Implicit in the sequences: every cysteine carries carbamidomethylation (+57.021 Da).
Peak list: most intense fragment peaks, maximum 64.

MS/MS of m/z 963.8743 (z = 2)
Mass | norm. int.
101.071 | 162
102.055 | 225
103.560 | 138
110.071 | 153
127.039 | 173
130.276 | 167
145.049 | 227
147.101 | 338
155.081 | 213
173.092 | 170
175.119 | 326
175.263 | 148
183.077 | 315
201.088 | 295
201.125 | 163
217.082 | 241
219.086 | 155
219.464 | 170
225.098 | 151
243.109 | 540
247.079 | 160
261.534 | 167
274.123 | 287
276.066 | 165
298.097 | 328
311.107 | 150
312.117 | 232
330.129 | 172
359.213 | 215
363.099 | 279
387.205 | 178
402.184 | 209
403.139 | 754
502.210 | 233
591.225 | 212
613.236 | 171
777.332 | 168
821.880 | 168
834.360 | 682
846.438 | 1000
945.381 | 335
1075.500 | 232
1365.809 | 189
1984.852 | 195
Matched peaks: y2 243.11, y3 403.14, y4 502.21, y6 777.33, y7 834.36, y9 1075.50, b2 201.09, b3 330.13, y2-H2O 225.10, y5-NH3 613.24, y8-NH3 945.38, b2-H2O 183.08, b3-H2O 312.12, a1 102.06, a2 173.09, internal-ES 217.08, internal-CL 274.12, internal-CD 276.07, internal-CH 298.10, internal-SCD 363.10, internal-CLQ 402.18, immonium Q 101.07, immonium H 110.07
Peptide call: EAESCDCLQGFQVCHS
Posterior probability: 0.99
Also possible: none
Modified residues: only the fixed ones; Molecular formula: C76H115N23O30S3; Theoretical neutral mass: 1925.7342 Da; Error: -0.1 ppm; Intensity explained: 57%; Cleavages seen: 8 of 15; Neutral mass: 1925.734 Da; Termini: one end was not made by the enzyme; Order not shown by the fragments: E1-A2, S4-C7, L8-Q9, F11-Q12, H15-S16

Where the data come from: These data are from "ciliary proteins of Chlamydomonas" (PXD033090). The sample was sourced from Chlamydomonas reinhardtii. Sample conditions: strain: 21gr (CC-1690, mt+); genotype: wild type; material: cilia. Proteolysis: trypsin. MS instrument: Q Exactive HF | fragmentation: HCD.